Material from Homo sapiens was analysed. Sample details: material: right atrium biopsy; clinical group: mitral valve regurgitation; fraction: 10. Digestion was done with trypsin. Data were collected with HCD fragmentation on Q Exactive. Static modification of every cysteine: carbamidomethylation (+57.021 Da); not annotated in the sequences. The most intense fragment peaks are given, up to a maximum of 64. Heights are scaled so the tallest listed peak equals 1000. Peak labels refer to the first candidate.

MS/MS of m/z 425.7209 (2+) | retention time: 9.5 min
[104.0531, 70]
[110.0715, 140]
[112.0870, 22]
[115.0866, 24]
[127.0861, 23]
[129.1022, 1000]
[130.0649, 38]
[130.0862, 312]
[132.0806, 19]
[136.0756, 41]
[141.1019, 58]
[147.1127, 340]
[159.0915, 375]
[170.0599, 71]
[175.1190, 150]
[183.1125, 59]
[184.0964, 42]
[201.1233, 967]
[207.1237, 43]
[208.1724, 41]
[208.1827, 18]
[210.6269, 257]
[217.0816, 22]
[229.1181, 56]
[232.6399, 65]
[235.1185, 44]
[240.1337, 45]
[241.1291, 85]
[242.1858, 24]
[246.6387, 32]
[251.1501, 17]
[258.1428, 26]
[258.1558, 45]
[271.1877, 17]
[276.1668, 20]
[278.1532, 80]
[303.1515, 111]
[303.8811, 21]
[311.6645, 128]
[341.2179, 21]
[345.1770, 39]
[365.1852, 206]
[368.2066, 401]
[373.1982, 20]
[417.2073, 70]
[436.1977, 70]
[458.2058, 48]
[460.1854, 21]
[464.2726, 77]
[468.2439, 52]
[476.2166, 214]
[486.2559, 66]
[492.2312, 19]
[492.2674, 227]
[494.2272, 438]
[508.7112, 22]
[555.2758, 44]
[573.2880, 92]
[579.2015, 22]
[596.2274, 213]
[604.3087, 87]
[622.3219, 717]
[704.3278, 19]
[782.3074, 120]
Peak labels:
104.0531: imm M
129.1022: y1-H2O
130.0862: y1-NH3
147.1127: y1
201.1233: a2
217.0816: int(ES)
229.1181: b2
235.1185: b4-NH3^2
240.1337: int(KE-H2O)
242.1858: int(LK)
258.1428: int(KE)
278.1532: y2
303.1515: y5-NH3^2
311.6645: y5^2
345.1770: int(KES)
365.1852: y3
368.2066: y6^2
417.2073: precursor-NH3^2
468.2439: b4-H2O
476.2166: y4-H2O
486.2559: b4
494.2272: y4
555.2758: b5-H2O
573.2880: b5
604.3087: y5-H2O
622.3219: y5
704.3278: b6
ID: DLKESMK
ID confidence: almost certain
Also possible: -
Formula: C35H63N9O13S
Monoisotopic mass: 849.4266 Da
Error: +0.8 ppm
Measured neutral mass: 849.427 Da
Order not shown by the fragments: none